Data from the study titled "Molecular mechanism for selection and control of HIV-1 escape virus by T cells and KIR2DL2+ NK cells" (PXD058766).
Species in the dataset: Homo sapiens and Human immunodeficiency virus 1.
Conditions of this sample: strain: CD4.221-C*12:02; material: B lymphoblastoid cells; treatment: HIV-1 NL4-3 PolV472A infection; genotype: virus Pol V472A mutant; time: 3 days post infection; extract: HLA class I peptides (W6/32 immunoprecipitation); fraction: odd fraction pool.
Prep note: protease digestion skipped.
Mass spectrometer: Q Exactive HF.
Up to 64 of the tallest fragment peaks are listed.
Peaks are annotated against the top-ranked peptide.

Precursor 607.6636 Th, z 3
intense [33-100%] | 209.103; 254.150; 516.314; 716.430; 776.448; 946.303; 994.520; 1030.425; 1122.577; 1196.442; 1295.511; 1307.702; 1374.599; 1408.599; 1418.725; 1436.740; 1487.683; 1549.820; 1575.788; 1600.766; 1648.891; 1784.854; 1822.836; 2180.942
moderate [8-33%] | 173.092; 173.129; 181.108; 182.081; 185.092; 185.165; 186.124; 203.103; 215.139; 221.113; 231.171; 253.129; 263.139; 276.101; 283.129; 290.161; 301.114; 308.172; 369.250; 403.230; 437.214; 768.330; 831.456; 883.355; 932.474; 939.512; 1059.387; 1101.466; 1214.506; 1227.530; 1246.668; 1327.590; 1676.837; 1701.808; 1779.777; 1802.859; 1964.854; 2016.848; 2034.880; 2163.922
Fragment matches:
mz,ion
403.230,y3
516.314,y4
716.430,y6
831.456,y7
994.520,y8
1122.577,y9
1307.702,y11
1436.740,y12
1549.820,y13
1648.891,y14
173.092,b2
254.150,b3-H2O
Candidate: ATVIEGKQYDSILRVE
Est. probability: 0.99
Mods: none; Explained intensity: 26%; Protein: Calsyntenin-1 (CLSTN1, O94985); Location: 171-186; Taxon: Homo sapiens; Precursor neutral mass: 1819.969 Da; Order not shown by the fragments: A1-T2, G6-K7, S11-I12, R14-E16